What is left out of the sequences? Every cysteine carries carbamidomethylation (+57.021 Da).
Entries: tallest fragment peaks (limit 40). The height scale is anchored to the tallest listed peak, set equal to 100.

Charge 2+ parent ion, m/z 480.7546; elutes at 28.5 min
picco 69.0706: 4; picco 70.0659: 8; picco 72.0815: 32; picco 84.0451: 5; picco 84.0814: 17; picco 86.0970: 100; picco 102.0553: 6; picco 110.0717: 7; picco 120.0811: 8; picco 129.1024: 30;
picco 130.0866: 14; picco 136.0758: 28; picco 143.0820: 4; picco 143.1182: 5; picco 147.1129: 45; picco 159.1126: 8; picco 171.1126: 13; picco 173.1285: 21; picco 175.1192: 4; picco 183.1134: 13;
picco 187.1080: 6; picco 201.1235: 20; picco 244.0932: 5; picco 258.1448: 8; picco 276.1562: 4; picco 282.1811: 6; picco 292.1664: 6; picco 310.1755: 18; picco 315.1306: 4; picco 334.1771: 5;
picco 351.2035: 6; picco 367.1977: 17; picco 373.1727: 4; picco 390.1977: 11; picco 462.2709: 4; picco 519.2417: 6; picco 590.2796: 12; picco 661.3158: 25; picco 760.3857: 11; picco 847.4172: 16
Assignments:
* 86.0970 = imm(L/I)
* 147.1129 = y1
* 72.0815 = imm(V)
* 129.1024 = y1-H2O
* 661.3158 = y6
* 173.1285 = a2
* 201.1235 = b2
* 84.0814 = imm(K-NH3)
* 847.4172 = y8
* 130.0866 = y1-NH3
* 171.1126 = int(VA)
* 183.1134 = b2-H2O
* 590.2796 = y5
* 760.3857 = y7
* 390.1977 = y3
* 159.1126 = int(SV-CO)
* 258.1448 = y2-H2O
* 282.1811 = b3-H2O
* 187.1080 = int(SV)
* 102.0553 = imm(E)
* 519.2417 = y4
* 84.0451 = imm(E-H2O)
* 143.1182 = int(VA-CO)
* 244.0932 = int(EN)
* 373.1727 = y3-NH3
* 276.1562 = y2
* 143.0820 = int(AA)
* 315.1306 = int(AEN)
Top hit: ISVAAENEK - 99%
PTMs: none | Mass error: +2.4 ppm | Species: Caenorhabditis elegans | Order taken from the database: none

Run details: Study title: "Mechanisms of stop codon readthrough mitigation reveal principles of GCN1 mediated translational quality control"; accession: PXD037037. Organisms in this study: Caenorhabditis elegans and Homo sapiens. The digest was prepared with trypsin. The spectra come from Q Exactive HF, and fragmentation was by HCD.